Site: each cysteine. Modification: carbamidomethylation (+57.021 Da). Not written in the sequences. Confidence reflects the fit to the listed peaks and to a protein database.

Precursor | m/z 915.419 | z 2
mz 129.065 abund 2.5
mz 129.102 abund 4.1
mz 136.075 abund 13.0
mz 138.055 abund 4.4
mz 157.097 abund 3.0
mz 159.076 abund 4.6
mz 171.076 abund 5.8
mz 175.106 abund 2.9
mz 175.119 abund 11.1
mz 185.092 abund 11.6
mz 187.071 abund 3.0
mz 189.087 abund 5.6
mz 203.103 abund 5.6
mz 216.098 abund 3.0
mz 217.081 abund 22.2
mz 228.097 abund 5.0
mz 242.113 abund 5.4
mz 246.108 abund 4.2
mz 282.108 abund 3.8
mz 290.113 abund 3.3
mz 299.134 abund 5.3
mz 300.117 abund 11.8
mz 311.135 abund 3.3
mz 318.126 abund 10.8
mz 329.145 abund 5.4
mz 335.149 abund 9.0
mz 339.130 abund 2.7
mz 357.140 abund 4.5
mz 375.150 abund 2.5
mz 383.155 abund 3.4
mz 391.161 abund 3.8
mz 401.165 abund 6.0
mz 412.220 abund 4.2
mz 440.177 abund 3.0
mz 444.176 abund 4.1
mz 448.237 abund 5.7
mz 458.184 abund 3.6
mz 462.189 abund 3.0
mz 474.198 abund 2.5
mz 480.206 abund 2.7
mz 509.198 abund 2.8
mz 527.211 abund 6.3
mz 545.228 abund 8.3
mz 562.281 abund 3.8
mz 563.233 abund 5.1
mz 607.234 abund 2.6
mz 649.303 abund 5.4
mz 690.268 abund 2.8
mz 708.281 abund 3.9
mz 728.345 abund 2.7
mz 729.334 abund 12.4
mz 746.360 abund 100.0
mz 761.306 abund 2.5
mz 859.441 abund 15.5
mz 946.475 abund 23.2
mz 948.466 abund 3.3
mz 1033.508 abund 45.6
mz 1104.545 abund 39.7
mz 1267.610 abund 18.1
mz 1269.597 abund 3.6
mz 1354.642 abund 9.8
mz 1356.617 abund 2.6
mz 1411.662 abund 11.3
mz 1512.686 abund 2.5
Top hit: TN[Deamidated]TTGSYASSLPSNLCR (very high, 98%)
Mods: deamidation on N2
Formula: C74H120N22O30S
Calculated monoisotopic mass: 1828.8261 Da
Backbone bonds with an ion: 15 of 16
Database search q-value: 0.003
Neutral mass: 1828.823 Da
What each peak is:
- imm(Y), 136.08
- internal-PS-CO, 157.10
- internal-TG, 159.08
- internal-TT-CO, 175.11
- y1+, 175.12
- internal-PS, 185.09
- a2+, 189.09
- internal-TT, 203.10
- b2+, 217.08
- internal-TGS-H2O, 228.10
- internal-TGS, 246.11
- internal-PSN, 299.13
- b3-H2O+, 300.12
- b3+, 318.13
- y2+, 335.15
- internal-N[Deamidated]TTG, 375.15
- b4-H2O+, 401.17
- internal-LPSN, 412.22
- y3+, 448.24
- b5-H2O+, 458.18
- y4+, 562.28
- b6+, 563.23
- y5+, 649.30
- b7-H2O+, 708.28
- y6-H2O+, 728.35
- y6-NH3+, 729.33
- y6+, 746.36
- y7+, 859.44
- y8+, 946.48
- y9+, 1033.51
- y10+, 1104.55
- y11+, 1267.61
- y12+, 1354.64
- y13+, 1411.66

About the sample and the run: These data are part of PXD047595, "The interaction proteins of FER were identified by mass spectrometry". The material is from Arabidopsis thaliana. Sample conditions: genotype: FER-GFP transgenic; treatment: FER-GFP pull-down. Proteolysis was carried out with trypsin. The mass spectrometer used was Q Exactive Plus, with HCD as the fragmentation method.